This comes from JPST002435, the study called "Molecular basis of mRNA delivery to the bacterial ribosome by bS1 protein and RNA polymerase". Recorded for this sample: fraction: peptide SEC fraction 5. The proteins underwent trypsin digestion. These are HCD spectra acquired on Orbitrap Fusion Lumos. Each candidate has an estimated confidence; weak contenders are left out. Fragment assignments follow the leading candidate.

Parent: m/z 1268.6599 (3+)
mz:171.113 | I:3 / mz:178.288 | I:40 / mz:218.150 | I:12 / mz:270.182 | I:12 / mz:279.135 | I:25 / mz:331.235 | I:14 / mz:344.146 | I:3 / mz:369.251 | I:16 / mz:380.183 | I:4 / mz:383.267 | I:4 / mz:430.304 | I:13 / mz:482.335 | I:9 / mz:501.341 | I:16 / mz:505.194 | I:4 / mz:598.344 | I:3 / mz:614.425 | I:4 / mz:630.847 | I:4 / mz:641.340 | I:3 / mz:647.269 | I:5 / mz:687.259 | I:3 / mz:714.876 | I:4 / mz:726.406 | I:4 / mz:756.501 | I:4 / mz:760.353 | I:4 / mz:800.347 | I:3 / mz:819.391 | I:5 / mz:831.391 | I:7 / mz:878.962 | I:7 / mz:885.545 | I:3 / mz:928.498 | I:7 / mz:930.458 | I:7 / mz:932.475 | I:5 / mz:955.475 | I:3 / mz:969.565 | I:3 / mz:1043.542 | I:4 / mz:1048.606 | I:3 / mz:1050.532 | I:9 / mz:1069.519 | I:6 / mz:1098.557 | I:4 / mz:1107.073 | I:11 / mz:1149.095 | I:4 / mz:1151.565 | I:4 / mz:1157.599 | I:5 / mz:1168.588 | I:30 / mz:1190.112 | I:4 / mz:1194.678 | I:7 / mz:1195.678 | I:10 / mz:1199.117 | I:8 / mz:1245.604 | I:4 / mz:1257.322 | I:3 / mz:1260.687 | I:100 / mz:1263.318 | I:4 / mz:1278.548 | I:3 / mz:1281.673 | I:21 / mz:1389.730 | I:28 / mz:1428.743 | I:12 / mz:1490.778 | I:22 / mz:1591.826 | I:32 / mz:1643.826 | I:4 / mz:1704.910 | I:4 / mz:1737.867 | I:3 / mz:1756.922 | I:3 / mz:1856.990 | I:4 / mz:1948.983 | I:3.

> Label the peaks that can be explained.
y12 1260.687, y15 1591.826, b11 1168.588, y13 1389.730, y14 1490.778, b12 1281.673, b4 369.251, y5 501.341, y3 331.235, y4 430.304, y2 218.150, b3 270.182, b13 1428.743, b5 482.335, b10 1069.519, int. PDYEAA 647.269, y6 614.425, b7 726.406, int. EPDY 505.194, y8 756.501, y12^2+ 630.847, y16 1704.910, b15 1643.826, b11-NH3 1151.565, b16 1756.922, y10 1048.606, y18 1948.983, y9 885.545, b2 171.113, int. VDE 344.146, b9 955.475

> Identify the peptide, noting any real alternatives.
AVVVIDENDNVIFSQLVDEITTEPDYEAALAVLKA 99%

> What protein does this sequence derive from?
Thiol peroxidase (tpx, P0A864), residues 134 to 168.